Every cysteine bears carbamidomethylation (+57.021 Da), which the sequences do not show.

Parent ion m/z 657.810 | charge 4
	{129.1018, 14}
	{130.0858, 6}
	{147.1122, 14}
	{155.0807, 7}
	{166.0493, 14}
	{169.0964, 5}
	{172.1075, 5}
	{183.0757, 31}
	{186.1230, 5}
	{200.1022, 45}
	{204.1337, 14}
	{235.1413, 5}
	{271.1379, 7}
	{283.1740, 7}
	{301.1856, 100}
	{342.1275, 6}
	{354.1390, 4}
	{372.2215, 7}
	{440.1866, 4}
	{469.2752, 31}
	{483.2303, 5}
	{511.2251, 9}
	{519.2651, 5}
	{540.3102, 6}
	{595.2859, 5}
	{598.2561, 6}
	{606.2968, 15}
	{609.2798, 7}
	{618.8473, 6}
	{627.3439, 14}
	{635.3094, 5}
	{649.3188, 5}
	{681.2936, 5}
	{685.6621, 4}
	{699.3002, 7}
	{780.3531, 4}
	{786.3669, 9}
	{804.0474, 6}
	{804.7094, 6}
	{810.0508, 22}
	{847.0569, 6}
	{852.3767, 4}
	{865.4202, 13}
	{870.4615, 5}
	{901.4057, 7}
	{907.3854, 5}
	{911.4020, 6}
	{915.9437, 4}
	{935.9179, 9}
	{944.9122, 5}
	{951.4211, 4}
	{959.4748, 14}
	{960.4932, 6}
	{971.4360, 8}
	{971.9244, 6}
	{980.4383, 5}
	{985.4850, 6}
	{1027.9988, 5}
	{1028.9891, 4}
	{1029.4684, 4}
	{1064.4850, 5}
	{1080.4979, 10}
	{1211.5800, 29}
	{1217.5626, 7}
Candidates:
1. AQASGSAHSTPNLGHPEDSGVSAPAPGK as its M+1 isotope	probable, 90%
Chemical formula: C109H171N35O41
Calculated mass: 2626.2372 Da
Cleavages seen: 17 of 27
From protein: E3 ubiquitin-protein ligase BRE1B (RNF40, O75150)
Species: Homo sapiens
Precursor neutral mass: 2627.211 Da (M+1 peak)
Labelled peaks:
ion	m/z
y3	301.1856
b2	200.1022
y5	469.2752
b2-NH3	183.0757
y13	1211.5800
y26 3+	810.0508
y13 2+	606.2968
y7	627.3439
y20 2+	959.4748
y1	147.1122
y2	204.1337
y1-H2O	129.1018
y18 2+	865.4202
y25 3+	786.3669
y3-H2O	283.1740
b3	271.1379
internal-PG	155.0807
y4	372.2215
y1-NH3	130.0858
y11	985.4850
y6	540.3102
internal-PED	342.1275
internal-AP	169.0964
a2	172.1075
y21 2+	1027.9988
y2-H2O	186.1230
y5 2+	235.1413
y10	870.4615
internal-PNLGH	519.2651
y21 3+	685.6621
b20 2+	951.4211
y19 2+	915.9437

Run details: The origin of the sample is Homo sapiens. Recorded for this sample: run type: fraction series; strain: HEK293; material: cells; dose: 1 mg peptide; fraction: 04. Digestion protease: trypsin. Fragmentation by HCD.